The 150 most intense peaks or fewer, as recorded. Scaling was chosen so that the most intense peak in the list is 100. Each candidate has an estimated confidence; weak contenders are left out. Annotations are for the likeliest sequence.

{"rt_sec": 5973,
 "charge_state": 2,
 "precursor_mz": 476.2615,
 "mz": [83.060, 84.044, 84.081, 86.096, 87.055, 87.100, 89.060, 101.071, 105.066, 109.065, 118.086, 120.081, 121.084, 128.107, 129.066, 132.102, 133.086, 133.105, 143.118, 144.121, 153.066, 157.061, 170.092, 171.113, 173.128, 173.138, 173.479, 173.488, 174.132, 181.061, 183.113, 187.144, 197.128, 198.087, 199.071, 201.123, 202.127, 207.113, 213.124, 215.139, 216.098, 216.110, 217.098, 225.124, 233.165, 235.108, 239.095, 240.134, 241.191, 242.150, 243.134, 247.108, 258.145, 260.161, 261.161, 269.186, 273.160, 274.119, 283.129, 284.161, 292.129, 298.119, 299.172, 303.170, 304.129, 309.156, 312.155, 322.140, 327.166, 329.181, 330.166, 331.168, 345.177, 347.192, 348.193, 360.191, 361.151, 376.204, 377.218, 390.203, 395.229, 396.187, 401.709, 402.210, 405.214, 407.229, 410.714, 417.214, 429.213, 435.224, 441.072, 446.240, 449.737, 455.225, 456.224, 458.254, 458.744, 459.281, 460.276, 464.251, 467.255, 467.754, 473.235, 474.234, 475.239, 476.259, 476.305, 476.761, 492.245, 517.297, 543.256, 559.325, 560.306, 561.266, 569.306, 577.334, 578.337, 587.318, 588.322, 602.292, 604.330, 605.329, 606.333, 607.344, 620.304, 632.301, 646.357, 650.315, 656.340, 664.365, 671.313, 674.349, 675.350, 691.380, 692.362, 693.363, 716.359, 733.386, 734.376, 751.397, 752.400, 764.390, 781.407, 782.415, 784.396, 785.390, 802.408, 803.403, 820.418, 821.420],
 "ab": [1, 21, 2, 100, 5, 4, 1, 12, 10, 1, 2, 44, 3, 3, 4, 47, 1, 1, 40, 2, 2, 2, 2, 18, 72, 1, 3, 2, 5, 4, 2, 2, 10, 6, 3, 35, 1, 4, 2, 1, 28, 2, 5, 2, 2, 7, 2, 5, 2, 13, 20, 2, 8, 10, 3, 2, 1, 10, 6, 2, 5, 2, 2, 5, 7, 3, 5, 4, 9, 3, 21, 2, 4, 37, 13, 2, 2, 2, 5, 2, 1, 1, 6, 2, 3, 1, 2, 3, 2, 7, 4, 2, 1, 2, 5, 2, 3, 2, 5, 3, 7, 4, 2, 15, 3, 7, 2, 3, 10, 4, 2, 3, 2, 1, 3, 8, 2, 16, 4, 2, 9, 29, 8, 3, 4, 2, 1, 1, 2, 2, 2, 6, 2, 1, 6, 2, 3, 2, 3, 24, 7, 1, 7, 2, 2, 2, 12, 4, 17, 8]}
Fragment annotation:
132.102	y1+ +L
260.161	y2+ +Q
347.192	y3+ +S
460.276	y4+ +L
517.297	y5+ +G
604.330	y6+ +S
751.397	y7+ +F
201.123	b2+ +SL
435.224	b4+ +FS
492.245	b5+ +G
605.329	b6+ +L
692.362	b7+ +S
820.418	b8+ +Q
242.150	y2-H2O+
243.134	y2-NH3+
329.181	y3-H2O+
330.166	y3-NH3+
733.386	y7-H2O+
734.376	y7-NH3+
183.113	b2-H2O+
417.214	b4-H2O+
474.234	b5-H2O+
587.318	b6-H2O+
674.349	b7-H2O+
802.408	b8-H2O+
173.128	a2+
407.229	a4+
464.251	a5+
577.334	a6+
664.365	a7+
467.255	parent-H2O++
476.259	parent++
143.118	int GL-CO
171.113	int GL
198.087	int SQ-H2O
207.113	int FS-CO
216.098	int SQ
217.098	int FS-H2O
233.165	int LF-CO
235.108	int FS
240.134	int SGL-H2O
258.145	int SGL
261.161	int LF
274.119	int FSG-H2O
292.129	int FSG
345.177	int SGLS
348.193	int LFS
405.214	int LFSG
84.044	imm. Q-NH3
86.096	imm. L/I
101.071	imm. Q
120.081	imm. F
87.100	imm. L/I isotope
121.084	imm. F isotope
133.105	y1+ isotope
144.121	int GL-CO isotope
202.127	b2+ isotope
331.168	y3-NH3+ isotope
467.754	parent-H2O++ isotope
475.239	b5-H2O+ isotope
476.761	parent++ isotope
578.337	a6+ isotope
588.322	b6-H2O+ isotope
606.333	b6+ isotope
675.350	b7-H2O+ isotope
693.363	b7+ isotope
752.400	y7+ isotope
821.420	b8+ isotope
Proposed sequence: SLFSGLSQL (very high)
Formula: C43H70N10O14; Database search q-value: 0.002; Organism: Homo sapiens

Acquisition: Origin (species): Homo sapiens. Conditions of this sample: run type: fraction series; strain: SK-N-MC expressing HLA-A*02:01; material: cells; health: Ewing sarcoma; treatment: interferon gamma; dose: 100 IU/mL; time: 24 h; extract: HLA class I peptides (bb7.2 immunoprecipitation); fraction: 5. The samples were not digested with a protease. Peptides were fragmented with HCD and the spectra were recorded on Orbitrap Fusion.